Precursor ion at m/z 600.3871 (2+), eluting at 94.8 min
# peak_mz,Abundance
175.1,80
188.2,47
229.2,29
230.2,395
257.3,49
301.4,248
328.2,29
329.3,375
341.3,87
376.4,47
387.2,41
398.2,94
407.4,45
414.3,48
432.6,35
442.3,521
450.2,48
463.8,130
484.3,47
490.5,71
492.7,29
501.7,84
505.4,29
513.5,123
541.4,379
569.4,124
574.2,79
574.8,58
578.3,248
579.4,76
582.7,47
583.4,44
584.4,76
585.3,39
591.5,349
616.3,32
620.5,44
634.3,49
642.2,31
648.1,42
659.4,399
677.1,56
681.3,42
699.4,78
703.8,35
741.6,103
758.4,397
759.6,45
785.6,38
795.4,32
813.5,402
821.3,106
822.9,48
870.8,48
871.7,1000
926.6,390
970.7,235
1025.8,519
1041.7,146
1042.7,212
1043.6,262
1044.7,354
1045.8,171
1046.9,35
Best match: (+229.16)-VLVGTNLVR [very strong]
Modified residues: a TMT 6/10/11-plex tag on the N-terminus
Formula: C51[13C]4H99N14[15N]O14
Calculated mass: 1198.7600 Da
Error: -0.3 ppm
Explained intensity: 58%
Bonds covered: 7 of 8
Organism: Paratrimastix pyriformis
Precursor neutral mass: 1198.760 Da
Stretches of unproven order: G4-T5
Fragment assignments: 175.1 (y1); 301.4 (a1); 329.3 (b1); 387.2 (y3); 414.3 (a2); 442.3 (b2); 484.3 (y4-NH3); 513.5 (a3); 541.4 (b3); 584.4 (y5-H2O); 591.5 (precursor-H2O^2); 659.4 (y6); 699.4 (b5); 758.4 (y7); 785.6 (a6); 795.4 (b6-H2O); 813.5 (b6); 871.7 (y8); 926.6 (b7); 1025.8 (b8)

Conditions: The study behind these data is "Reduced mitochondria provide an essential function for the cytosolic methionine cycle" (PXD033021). Derived from Paratrimastix pyriformis. The sample: material: cells; tmt channels: differential centrifugation subcellular fractions (LOPIT). Digested with trypsin. Fragment spectra were generated by CID and measured on Orbitrap Fusion. Low-resolution MS/MS; allow 0.5 m/z on fragment masses.